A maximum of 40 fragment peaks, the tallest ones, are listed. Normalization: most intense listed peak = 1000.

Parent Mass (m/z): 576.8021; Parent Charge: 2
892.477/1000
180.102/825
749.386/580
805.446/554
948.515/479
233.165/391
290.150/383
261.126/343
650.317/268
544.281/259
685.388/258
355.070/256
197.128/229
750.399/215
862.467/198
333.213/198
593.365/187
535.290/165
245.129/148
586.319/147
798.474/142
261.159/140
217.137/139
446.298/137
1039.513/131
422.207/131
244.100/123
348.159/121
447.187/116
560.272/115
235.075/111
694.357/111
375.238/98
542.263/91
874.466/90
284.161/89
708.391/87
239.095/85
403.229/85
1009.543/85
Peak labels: 333.213 y3 +SVK, 446.298 y4 +L, 593.365 y5 +F, 708.391 y6 +D, 805.446 y7 +P, 403.229 y7^2, 892.477 y8 +S, 1039.513 y9 +M[Oxidation], 261.126 b2 +LM[Oxidation], 348.159 b3 +S, 874.466 y8-18, 197.128 b2-64, 284.161 b3-64, 447.187 int. SPDF, 560.272 int. PDFLS
Likeliest peptide: LM[Oxidation]SPDFLSVK, probability 99%
Molecular formula: C52H85N11O16S | Calculated monoisotopic mass: 1151.5896 Da | Matched intensity: 37% | Bonds covered: 7 of 9 | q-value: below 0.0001 | Protein match: Magnesium transporter MgtE (mgtE, Q8KBD4) | Location: 135-144 | Organism: Chlorobaculum tepidum | Observed mass: 1151.590 Da
Probably co-isolated: AAFIVDLM[Oxidation]QK, 2+, precursor 576.31. Ions: 290.150 b3, 422.207 y3, 535.290 y4, 650.317 y5, 749.386 y6, 862.467 y7, 1009.543 y8

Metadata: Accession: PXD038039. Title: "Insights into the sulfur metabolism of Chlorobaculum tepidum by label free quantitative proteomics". In terms of species, the sample is from Chlorobaculum tepidum TLS. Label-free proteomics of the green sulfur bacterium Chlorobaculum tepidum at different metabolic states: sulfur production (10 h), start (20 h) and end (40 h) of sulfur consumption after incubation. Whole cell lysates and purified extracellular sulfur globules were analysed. Conditions of this sample: material: whole cell lysate; time: 40 hours post incubation. Proteins were cut into peptides with trypsin. Fragment ions were generated by HCD.